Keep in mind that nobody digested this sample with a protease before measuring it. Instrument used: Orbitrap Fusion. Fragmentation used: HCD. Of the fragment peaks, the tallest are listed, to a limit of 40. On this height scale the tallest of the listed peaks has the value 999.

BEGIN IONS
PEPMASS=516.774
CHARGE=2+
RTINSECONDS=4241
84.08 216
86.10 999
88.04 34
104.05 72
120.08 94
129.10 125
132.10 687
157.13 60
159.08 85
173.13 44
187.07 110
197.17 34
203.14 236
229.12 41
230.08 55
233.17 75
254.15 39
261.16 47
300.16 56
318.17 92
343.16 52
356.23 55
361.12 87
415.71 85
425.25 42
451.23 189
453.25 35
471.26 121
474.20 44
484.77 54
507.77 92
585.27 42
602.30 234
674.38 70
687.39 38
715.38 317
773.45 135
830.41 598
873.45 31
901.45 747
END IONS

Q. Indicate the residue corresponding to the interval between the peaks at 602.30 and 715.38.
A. Observed difference: 113.08. Matching residue: leucine or isoleucine (L/I). Residue mass: 113.08.

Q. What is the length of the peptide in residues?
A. 9 residues in total.

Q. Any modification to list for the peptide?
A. The answer is no.

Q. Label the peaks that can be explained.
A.
| m/z | ion |
|---|---|
| 132.10 | y1 +I |
| 203.14 | y2 +A |
| 318.17 | y3 +D |
| 356.23 | b3 +KLN |
| 471.26 | b4 +D |
| 602.30 | b5 +M |
| 715.38 | b6 +I |
| 830.41 | b7 +D |
| 415.71 | b7^2 |
| 901.45 | b8 +A |
| 451.23 | b8^2 |
| 300.16 | y3-H2O |
| 453.25 | b4-H2O |
| 585.27 | b5-NH3 |
| 687.39 | a6 |
| 873.45 | a8 |
| 507.77 | prec-H2O^2 |
| 159.08 | int. DA-CO |
| 187.07 | int. DA |
| 229.12 | int. ID |
| 230.08 | int. ND |
| 343.16 | int. LND |
| 361.12 | int. NDM |
| 474.20 | int. LNDM |
| 84.08 | imm(K-NH3) |
| 86.10 | imm(L/I) |
| 88.04 | imm(D) |
| 104.05 | imm(M) |

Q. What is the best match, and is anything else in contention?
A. KLNDMIDAI
Estimated probability: 0.99